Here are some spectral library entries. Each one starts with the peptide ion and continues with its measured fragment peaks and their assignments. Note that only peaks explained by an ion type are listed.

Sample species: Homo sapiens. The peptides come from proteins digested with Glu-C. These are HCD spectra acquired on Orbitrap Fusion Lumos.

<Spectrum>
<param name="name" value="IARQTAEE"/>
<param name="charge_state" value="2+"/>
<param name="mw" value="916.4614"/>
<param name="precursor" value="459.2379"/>
<productMz>84.045 86.097 101.071 102.055 112.087 130.050 148.061 157.134 185.129 259.093 276.667 277.104 285.672 312.185 321.191 330.130 341.230 356.204 376.707 385.712 441.294 450.231 450.724 457.252 469.289 542.342 552.327 570.337 613.379 623.364 624.349 641.374 715.337 733.348 742.422 752.405 753.393 770.417 786.375 804.386</productMz>
<intensity>321 823 28 618 18 405 999 141 96 752 111 68 76 50 50 18 149 27 32 21 25 22 29 39 79 100 76 339 467 32 39 854 37 162 354 21 23 751 102 243</intensity>
<ion>"Imm-E-H2O" "Imm-L/I" "Imm-Q" "Imm-E" "Imm-R-NH3" "y1-H2O" "y1" "a2" "b2" "y2-H2O" "b5-H2O^2" "y2" "b5^2" "b6-H2O^2" "b6^2" "y3-H2O" "b3" "int(ARQ)" "b7-H2O^2" "b7^2" "a4" "parent-H2O^2" "parent-NH3^2" "int(ARQT)" "b4" "a5" "b5-H2O" "b5" "a6" "b6-H2O" "b6-NH3" "b6" "y6-H2O" "y6" "a7" "b7-H2O" "b7-NH3" "b7" "y7-H2O" "y7"</ion>
</Spectrum>
Certainty: 0.99

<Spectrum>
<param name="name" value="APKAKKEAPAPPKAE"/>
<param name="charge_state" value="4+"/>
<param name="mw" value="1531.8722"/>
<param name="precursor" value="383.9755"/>
<productMz>102.055 130.050 141.102 148.061 169.097 200.139 219.098 226.155 271.152 279.181 297.192 307.856 347.193 368.230 377.235 394.245 403.749 412.753 426.235 444.246 452.274 461.280 496.323 496.798 541.298 682.421 753.461 824.498 921.557</productMz>
<intensity>62 99 260 140 147 53 29 628 999 55 198 42 209 100 137 47 45 280 34 803 50 333 30 246 562 31 83 275 28</intensity>
<ion>"Imm-E" "y1-H2O" "a2" "y1" "b2" "int(KA)" "y2" "int(PK)" "y5^2" "b3-H2O" "b3" "b9^3" "y3" "b4" "b7^2" "int(APPK)" "b8-H2O^2" "b8^2" "y4-H2O" "y4" "b9-H2O^2" "b9^2" "b5" "b10^2" "y5" "int(PKAKKE)" "b7" "b8" "b9"</ion>
</Spectrum>
Certainty: 0.99

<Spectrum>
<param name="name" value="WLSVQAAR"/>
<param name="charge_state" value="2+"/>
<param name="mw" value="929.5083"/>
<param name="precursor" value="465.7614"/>
<productMz>84.045 86.097 101.071 159.092 175.119 272.176 544.321 631.353 744.437</productMz>
<intensity>51 999 35 59 21 76 24 169 50</intensity>
<ion>"Imm-Q-NH3" "Imm-L/I" "Imm-Q" "Imm-W" "y1" "a2" "y5" "y6" "y7"</ion>
</Spectrum>
Certainty: 0.85

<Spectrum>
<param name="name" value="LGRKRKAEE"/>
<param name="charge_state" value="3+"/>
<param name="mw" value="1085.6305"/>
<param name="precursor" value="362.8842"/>
<productMz>84.045 84.082 86.097 102.056 112.088 130.051 148.062 153.104 171.115 356.885 357.217 370.261 396.773 397.268 405.781 461.791 470.302 478.281 478.776 487.287</productMz>
<intensity>380 999 350 258 41 234 230 38 44 45 58 54 28 40 35 45 177 40 92 105</intensity>
<ion>"Imm-E-H2O" "Imm-K-NH3" "Imm-L/I" "Imm-E" "Imm-R-NH3" "y1-H2O" "y1" "b2-H2O" "b2" "parent-H2O^3" "parent-NH3^3" "b6^2" "b7-H2O^2" "b7-NH3^2" "b7^2" "b8-NH3^2" "b8^2" "y8-H2O^2" "y8-NH3^2" "y8^2"</ion>
</Spectrum>
Certainty: 0.95

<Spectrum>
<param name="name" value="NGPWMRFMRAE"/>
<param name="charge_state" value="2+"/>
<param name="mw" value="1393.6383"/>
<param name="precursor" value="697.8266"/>
<productMz>102.055 112.087 120.081 127.087 130.050 144.077 148.060 155.082 159.092 172.072 219.098 252.098 256.145 269.125 284.139 341.161 358.173 375.199 427.209 438.178 455.203 506.240 555.256 569.218 580.269 588.782 603.782 612.294 615.788 616.288 624.301 624.799 632.293 640.806 653.309 688.823 689.316 725.321 742.346 792.383 861.423 872.388 889.414 923.424 1003.428 1020.457 1109.504 1159.529 1206.555 1263.578</productMz>
<intensity>21 15 32 17 19 35 88 21 47 51 82 41 37 72 48 32 67 66 38 38 18 52 17 15 66 325 261 75 31 31 93 106 107 67 162 171 999 22 49 178 15 14 26 225 17 59 117 30 62 22</intensity>
<ion>"Imm-E" "Imm-R-NH3" "Imm-F" "int(GP-CO)" "y1-H2O" "a2" "y1" "int(GP)" "Imm-W" "b2" "y2" "b3-NH3" "int(PW-CO)" "b3" "int(PW)" "int(GPW)" "y3-NH3" "y3" "a4" "b4-NH3" "b4" "y4" "y8-NH3^2" "b5-NH3" "b9-NH3^2" "b9^2" "y9-NH3^2" "y9^2" "b10-NH3^2" "b10-NH3^2 iso1" "b10^2" "b10^2 iso1" "y10-NH3^2" "y10^2" "y5" "parent-H2O^2" "parent-NH3^2" "b6-NH3" "b6" "y6-NH3" "a7" "b7-NH3" "b7" "y7-NH3" "b8-NH3" "b8" "y8-NH3" "b9-NH3" "y9-NH3" "y10-NH3"</ion>
</Spectrum>
Certainty: 0.99